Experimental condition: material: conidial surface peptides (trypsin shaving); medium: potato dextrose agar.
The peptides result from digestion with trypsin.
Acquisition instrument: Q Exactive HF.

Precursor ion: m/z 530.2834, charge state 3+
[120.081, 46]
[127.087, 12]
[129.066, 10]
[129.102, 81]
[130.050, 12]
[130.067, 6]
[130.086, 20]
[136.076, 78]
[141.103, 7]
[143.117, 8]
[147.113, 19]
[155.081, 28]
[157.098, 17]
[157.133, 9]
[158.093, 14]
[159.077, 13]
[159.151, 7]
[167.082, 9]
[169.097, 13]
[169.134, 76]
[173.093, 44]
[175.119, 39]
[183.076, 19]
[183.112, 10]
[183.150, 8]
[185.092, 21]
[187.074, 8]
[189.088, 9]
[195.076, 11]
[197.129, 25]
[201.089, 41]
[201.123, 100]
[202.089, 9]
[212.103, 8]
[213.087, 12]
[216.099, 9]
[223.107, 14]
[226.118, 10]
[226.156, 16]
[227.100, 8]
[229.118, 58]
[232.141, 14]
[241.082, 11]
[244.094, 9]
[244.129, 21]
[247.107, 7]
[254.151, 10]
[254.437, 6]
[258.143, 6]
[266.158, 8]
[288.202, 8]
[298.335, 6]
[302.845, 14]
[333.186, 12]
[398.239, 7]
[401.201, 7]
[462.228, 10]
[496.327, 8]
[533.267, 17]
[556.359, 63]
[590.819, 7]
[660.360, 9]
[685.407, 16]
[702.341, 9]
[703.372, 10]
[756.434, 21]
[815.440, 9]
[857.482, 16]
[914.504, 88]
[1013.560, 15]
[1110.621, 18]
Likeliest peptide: VEYSPVGTAEPKVGR (99%)
PTMs: none
Monoisotopic mass: 1587.8257 Da
Error: +1.7 ppm
Matched intensity: 39%
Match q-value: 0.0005
Source protein: Peptidyl-prolyl cis-trans isomerase (ALT_4497, A0AAN4TAQ7)
Cleavage: one end was not made by the enzyme
Assignments:
a2: 201.12
y9: 914.50
imm. Y: 136.08
y5: 556.36
b2: 229.12
y1: 175.12
y7: 756.43
y11: 1110.62
y8: 857.48
y6: 685.41
y10: 1013.56
y1-NH3: 158.09
y2: 232.14
int. PVG: 254.15
y12-NH3^2: 590.82
int. VGT: 258.14